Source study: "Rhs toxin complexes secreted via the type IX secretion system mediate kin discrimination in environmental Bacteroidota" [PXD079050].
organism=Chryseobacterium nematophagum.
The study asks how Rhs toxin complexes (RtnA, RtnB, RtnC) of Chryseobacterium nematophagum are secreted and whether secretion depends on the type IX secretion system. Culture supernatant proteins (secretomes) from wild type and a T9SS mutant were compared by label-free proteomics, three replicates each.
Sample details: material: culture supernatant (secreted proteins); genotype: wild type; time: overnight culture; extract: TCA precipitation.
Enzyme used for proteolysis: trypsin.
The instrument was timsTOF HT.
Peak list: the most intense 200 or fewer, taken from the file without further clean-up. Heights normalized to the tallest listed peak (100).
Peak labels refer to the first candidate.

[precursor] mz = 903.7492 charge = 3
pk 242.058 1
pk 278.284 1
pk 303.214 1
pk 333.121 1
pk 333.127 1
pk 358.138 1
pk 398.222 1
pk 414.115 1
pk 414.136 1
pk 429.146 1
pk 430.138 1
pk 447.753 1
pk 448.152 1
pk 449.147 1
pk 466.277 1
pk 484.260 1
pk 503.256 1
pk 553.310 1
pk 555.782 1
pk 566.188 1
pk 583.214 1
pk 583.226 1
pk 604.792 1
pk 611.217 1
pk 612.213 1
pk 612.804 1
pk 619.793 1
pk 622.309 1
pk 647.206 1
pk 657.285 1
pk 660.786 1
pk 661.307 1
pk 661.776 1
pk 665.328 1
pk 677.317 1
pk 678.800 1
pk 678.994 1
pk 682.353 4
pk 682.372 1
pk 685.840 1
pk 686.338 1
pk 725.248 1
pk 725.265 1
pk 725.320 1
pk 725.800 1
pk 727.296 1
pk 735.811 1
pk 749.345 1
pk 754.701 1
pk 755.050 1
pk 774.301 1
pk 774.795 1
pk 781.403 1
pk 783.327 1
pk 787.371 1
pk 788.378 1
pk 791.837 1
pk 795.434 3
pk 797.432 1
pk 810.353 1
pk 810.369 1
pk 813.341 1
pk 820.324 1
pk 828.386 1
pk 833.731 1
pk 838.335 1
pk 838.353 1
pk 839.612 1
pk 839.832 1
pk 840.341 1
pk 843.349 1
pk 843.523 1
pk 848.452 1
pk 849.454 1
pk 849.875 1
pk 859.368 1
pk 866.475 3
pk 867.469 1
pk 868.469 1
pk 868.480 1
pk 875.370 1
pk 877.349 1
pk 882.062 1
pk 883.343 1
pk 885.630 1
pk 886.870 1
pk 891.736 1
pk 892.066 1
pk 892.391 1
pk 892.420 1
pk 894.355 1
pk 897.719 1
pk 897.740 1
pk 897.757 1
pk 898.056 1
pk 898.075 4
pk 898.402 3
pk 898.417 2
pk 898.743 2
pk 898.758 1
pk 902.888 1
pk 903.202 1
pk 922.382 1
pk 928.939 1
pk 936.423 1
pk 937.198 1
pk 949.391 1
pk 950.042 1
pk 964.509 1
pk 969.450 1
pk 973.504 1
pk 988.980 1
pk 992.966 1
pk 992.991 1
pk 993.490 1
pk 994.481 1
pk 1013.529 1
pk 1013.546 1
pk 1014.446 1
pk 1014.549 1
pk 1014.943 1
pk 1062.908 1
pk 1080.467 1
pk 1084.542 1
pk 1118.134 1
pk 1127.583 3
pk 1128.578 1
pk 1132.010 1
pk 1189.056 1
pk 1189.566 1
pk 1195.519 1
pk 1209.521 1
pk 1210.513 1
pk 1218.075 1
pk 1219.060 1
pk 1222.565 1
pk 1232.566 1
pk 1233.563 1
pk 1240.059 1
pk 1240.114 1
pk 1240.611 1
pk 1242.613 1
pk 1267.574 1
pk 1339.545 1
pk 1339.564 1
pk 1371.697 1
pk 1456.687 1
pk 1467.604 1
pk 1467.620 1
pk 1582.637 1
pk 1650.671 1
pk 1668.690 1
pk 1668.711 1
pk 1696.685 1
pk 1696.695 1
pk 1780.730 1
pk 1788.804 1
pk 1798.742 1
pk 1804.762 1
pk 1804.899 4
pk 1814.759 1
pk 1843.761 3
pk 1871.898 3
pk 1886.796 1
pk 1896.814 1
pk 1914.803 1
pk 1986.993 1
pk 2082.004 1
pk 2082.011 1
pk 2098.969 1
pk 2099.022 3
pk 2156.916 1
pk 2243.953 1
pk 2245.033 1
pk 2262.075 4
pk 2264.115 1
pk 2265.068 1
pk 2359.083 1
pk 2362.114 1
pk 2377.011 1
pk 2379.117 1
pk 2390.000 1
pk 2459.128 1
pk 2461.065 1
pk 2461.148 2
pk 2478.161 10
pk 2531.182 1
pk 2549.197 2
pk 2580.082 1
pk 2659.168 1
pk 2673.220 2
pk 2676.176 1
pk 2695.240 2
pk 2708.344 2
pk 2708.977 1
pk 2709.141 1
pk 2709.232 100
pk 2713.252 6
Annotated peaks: 2709.232: parent; 2478.161: y_20; 682.353: y_5; 898.075: parent-NH3^3; 2262.075: y_18; 2099.022: y_17; 795.434: y_6; 1127.583: y_9; 1843.761: b_15; 1871.898: y_15; 898.402: parent-NH3^3 13C; 866.475: y_7; 2549.197: y_21; 898.417: parent-NH3^3 13C; 898.743: parent-NH3^3 13C2; 2461.148: y_20-NH3; 1696.695: b_14; 1914.803: b_16; 553.310: y_4; 1013.546: y_8; 922.382: b_15^2; 448.152: b_4; 685.840: y_11^2; 1582.637: b_13; 840.341: b_14-NH3^2; 1189.566: y_19^2 13C; 1339.564: b_11; 897.740: parent-H2O^3; 1189.056: y_19^2; 2359.083: y_19-H2O; 2082.004: y_17-NH3; 2531.182: y_21-H2O; 1210.513: b_10; 611.217: b_5; 898.758: parent-NH3^3 13C2; 1014.549: y_8 13C; 1128.578: y_9 13C; 1467.620: b_12; 1242.613: y_10; 2245.033: y_18-NH3; 466.277: y_3; 2156.916: b_18; 333.121: b_3; 1886.796: a_16; 303.214: y_2; 725.265: b_6; 791.837: b_13^2; 398.222: y_6^2; 838.335: b_7; 1014.943: b_17^2 13C; 1668.690: a_14; 358.138: QDN internal; 725.800: b_12-NH3^2; 2390.000: b_20-NH3; 2243.953: b_19; 949.391: b_16-NH3^2; 1014.446: b_17^2; 810.353: a_7; 430.138: b_4-H2O; 992.991: y_16^2; 820.324: b_7-H2O; 686.338: y_11^2 13C; 661.776: b_11-NH3^2; 555.782: y_9-NH3^2; 612.804: y_10-H2O^2; 665.328: y_5-NH3
Peptide candidates:
1. C(+57.02)ATDYNISREEQDNFAIESYKR (99%)
Mods: carbamidomethylation on C1
Theoretical neutral mass: 2708.2137 Da
Precursor error: +4.5 ppm
Share of listed intensity explained: 75%
Backbone bonds with an ion: 18 of 21
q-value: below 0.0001
Precursor neutral mass: 2708.226 Da
Residues the ladder does not order: S8-E10, K21-R22